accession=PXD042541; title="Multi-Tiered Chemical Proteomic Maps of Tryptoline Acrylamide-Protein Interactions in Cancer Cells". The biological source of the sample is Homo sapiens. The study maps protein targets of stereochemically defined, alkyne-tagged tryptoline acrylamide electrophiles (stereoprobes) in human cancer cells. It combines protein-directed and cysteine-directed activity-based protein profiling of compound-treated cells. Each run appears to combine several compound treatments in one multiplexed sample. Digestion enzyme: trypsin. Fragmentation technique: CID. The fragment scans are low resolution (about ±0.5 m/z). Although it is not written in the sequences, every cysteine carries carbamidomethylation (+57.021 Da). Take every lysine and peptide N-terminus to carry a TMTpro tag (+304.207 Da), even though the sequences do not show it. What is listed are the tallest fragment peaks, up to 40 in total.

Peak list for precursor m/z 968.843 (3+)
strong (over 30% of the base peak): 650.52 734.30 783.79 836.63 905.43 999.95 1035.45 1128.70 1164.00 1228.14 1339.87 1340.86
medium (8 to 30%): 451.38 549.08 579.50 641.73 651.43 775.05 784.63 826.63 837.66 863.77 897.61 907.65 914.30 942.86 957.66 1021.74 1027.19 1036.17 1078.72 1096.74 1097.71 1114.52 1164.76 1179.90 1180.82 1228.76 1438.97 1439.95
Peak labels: 1035.45: b18^2; 734.30: b12^2; 783.79: b13^2 or y11^2; 650.52: y3; 836.63: y4; 1164.00: b20^2; 905.43: y14^2; 1339.87: y9; 999.95: b17^2; 1340.86: y9 isotope; 897.61: b6; 1179.90: y20^2 or y8; 451.38: y1; 863.77: b14^2; 1096.74: b8; 579.50: y2; 651.43: y3 isotope; 907.65: y5; 1078.72: y7; 641.73: b10^2; 837.66: y4 isotope; 914.30: b15^2; 1438.97: y10; 942.86: b16^2; 826.63: b5; 1439.95: y10 isotope; 549.08: b8^2; 1021.74: y6; 1097.71: b8 isotope
Proposed sequence: IEHAAAAQGQGQVCTGNAWAQK (prob. 99%)
PTMs: only the fixed ones; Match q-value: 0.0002; Species: Homo sapiens; Neutral mass: 2903.507 Da